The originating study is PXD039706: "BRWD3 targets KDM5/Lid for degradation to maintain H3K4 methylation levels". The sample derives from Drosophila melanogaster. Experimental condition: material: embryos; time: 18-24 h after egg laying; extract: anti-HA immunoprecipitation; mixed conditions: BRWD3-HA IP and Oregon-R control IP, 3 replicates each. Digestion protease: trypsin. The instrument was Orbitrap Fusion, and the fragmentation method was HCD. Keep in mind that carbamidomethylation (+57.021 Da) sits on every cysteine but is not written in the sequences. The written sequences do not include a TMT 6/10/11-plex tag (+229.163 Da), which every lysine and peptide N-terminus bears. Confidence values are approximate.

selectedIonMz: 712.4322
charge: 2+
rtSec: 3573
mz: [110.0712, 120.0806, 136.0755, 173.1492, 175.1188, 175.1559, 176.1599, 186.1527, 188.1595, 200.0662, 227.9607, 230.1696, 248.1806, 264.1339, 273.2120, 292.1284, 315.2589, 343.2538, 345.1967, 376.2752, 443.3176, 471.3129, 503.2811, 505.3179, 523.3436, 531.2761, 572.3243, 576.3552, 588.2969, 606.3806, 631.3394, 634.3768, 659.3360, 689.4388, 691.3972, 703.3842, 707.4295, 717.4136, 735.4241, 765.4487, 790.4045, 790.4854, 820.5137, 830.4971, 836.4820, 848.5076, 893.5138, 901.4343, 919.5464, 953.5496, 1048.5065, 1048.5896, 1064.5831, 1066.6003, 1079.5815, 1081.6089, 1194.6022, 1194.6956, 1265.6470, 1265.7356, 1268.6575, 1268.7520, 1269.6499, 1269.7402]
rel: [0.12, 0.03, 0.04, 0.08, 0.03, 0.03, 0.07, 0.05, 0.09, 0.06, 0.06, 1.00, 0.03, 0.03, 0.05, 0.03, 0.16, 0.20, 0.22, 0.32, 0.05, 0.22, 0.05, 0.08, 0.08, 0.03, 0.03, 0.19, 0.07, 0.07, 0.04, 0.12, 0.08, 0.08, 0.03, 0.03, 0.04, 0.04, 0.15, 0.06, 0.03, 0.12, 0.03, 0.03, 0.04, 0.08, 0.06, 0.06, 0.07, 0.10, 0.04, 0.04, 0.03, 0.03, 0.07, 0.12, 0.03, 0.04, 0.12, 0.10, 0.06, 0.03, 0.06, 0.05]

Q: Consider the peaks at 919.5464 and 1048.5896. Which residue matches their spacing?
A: Between the peaks lies a gap of 129.0432, matching glutamate (E), for which the residue mass is 129.0426.

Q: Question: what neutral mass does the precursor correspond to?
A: First m/z − 1.00728, then × 2: 1422.850 Da.

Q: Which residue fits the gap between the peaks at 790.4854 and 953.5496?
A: They sit 163.0642 apart, and that matches tyrosine (Y) (residue mass 163.0633).

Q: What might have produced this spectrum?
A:
1. IQYTIAEK, 99%

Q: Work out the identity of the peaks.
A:
- 136.0755: Y immonium
- 230.1696: tag ion
- 264.1339: QY-CO internal
- 292.1284: QY internal
- 315.2589: a1
- 343.2538: b1
- 376.2752: y1
- 443.3176: a2
- 471.3129: b2
- 505.3179: y2
- 576.3552: y3
- 606.3806: a3
- 634.3768: b3
- 689.4388: y4
- 707.4295: a4
- 717.4136: b4-H2O
- 735.4241: b4
- 790.4854: y5
- 820.5137: a5
- 830.4971: b5-H2O
- 848.5076: b5
- 919.5464: b6
- 953.5496: y6
- 1048.5896: b7
- 1064.5831: y7-NH3
- 1081.6089: y7